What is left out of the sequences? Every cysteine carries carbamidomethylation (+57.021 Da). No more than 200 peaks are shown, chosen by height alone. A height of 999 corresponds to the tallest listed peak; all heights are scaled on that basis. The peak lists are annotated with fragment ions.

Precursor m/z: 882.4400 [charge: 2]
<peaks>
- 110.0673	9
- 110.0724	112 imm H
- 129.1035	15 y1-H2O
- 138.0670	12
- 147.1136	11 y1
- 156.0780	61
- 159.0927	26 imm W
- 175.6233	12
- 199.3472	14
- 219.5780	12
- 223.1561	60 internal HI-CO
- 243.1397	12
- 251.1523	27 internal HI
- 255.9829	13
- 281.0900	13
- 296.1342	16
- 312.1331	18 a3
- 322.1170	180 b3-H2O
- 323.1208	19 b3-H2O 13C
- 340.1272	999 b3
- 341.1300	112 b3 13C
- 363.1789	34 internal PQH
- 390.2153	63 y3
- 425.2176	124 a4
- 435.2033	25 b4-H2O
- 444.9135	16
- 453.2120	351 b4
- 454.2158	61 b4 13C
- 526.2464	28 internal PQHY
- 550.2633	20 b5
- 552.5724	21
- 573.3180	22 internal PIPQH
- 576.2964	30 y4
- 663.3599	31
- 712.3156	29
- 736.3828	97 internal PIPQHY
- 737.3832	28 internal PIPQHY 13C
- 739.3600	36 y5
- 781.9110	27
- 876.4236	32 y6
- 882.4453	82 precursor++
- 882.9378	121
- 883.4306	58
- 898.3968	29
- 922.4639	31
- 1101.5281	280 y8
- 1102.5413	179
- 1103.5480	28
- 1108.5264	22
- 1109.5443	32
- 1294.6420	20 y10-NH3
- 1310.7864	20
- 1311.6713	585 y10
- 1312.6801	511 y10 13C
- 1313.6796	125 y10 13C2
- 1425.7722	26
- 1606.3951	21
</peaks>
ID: SDHIPIPQHYWWGK (confidence 0.99)
Modifications: none | Molecular formula: C85H114N22O20 | Calculated mass: 1762.8580 Da | Share of listed intensity explained: 83% | Source protein: Carboxypeptidase Z (CPZ, Q66K79) | Protein's organism: Homo sapiens | Precursor neutral mass: 1762.865 Da

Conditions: Sample source (organism): Homo sapiens. The peptides result from digestion with trypsin. Spectra were acquired by HCD fragmentation.